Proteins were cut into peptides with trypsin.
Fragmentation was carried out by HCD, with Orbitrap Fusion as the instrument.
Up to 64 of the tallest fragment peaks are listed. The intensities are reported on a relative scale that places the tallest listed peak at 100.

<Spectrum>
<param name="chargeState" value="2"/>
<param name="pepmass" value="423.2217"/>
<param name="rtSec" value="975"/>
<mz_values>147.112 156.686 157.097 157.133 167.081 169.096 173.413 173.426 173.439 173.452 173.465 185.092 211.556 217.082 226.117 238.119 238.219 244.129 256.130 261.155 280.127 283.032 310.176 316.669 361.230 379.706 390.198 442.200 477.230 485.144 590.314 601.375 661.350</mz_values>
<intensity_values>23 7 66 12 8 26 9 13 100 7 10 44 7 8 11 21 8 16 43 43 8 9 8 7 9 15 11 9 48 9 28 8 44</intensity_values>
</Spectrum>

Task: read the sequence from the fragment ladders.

Neutral precursor mass: 844.429 Da, from m/z 423.2217 at charge 2+.

y series from the C-terminal end, starting value H2O + H+ (19.018):
y1 147.112: +128.094 = K
y2 261.155: +114.043 = N
y3 390.198: +129.043 = E
y4 477.230: +87.032 = S
y5 590.314: +113.084 = L/I
y6 661.350: +71.036 = A
Final y -> MH+: 184.09 = a gap, perhaps P + S

Here is the b series, read from the N-terminus and starting from a proton (1.007):
b2 185.092: +184.085 = a gap, perhaps P + S
b3 256.130: +71.038 = A

Result: (184.085 Da)ALSENK, incomplete where a mass is shown. Each L may be isoleucine.

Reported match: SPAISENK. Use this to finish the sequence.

SP accounts for the 184.085 gap (calc. 184.085).
Whole peptide: calculated 844.429 Da, measured 844.429.

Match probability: 99%
Fragment matches: 147.112 (y1); 157.097 (a2); 167.081 (b2-H2O); 169.096 (internal PA); 185.092 (b2); 217.082 (internal SE); 238.119 (b3-H2O); 244.129 (y2-NH3); 256.130 (b3); 261.155 (y2); 379.706 (y7(2+)); 390.198 (y3); 477.230 (y4); 590.314 (y5); 661.350 (y6)